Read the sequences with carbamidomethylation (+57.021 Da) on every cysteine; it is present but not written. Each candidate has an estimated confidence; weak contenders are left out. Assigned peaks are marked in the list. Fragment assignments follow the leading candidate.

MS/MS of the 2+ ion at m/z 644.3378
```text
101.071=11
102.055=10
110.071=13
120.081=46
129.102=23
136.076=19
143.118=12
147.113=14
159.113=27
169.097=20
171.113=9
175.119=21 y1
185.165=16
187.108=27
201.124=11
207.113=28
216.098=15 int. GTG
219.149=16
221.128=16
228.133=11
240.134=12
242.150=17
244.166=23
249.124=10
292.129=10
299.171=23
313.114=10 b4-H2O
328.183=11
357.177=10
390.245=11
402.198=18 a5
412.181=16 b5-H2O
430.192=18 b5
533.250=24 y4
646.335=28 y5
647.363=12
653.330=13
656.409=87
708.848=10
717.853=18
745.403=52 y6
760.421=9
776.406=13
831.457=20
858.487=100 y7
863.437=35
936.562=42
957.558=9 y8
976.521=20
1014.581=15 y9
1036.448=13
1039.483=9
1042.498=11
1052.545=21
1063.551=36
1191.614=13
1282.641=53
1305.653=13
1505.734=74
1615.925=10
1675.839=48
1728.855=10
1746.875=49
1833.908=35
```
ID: N(deam)GTGVIVICPTR
Estimated confidence: secure
Mods: deamidation on N1 | Chemical formula: C54H94N16O18S | Share of listed intensity explained: 22% | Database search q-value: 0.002 | Observed mass: 1286.661 Da | Stretches of unproven order: N1-T3, C9-T11

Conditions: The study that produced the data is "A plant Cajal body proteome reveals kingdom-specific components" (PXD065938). The analysed material came from Nicotiana benthamiana. Recorded for this sample: material: leaf nuclear fractions and isolated Cajal bodies; extract: fluorescence-activated sorted nuclei and particles, crosslink reversed; method: label-free, Orbitrap Exploris 480, top20 HCD; pooled peak list. Protein digestion was performed with trypsin. Where isotope peaks gave a fragment's charge, it was converted to its singly charged m/z.